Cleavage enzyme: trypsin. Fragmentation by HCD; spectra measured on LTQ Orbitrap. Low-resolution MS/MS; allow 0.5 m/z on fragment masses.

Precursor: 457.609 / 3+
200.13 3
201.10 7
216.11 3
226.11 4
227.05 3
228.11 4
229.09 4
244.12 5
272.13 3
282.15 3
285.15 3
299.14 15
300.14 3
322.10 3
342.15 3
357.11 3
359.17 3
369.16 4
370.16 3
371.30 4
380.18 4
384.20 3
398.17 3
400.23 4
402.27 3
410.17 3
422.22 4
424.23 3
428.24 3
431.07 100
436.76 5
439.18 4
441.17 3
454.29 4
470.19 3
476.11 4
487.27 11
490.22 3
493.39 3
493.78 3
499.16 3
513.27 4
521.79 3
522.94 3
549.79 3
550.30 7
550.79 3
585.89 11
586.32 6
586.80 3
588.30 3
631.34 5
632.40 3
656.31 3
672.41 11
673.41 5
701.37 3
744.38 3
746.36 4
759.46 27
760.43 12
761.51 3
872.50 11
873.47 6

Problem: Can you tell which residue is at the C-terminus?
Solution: Lysine (K).

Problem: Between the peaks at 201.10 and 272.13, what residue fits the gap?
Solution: A difference of 71.03 is observed; it matches alanine (A), residue mass 71.04.

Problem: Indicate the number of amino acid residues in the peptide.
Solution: Number of residues: 13.

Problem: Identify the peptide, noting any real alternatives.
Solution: TVANLLSGKSPRK (99%)

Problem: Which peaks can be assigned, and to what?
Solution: 201.10: b2; 272.13: b3; 380.18: y7²⁺; 400.23: y3; 436.76: y8²⁺; 487.27: y4; 550.30: y10²⁺; 585.89: y11²⁺; 672.41: y6; 673.41: y6 iso1; 759.46: y7; 760.43: y7 iso1; 872.50: y8; 873.47: y8 iso1

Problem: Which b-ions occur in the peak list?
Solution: b2 and b3.

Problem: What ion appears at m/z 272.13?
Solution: At m/z 272.13 the ion is b3, which denotes the first 3 residues (TVA), charge 1+.

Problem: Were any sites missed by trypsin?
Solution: missed=2; after K9 and R12.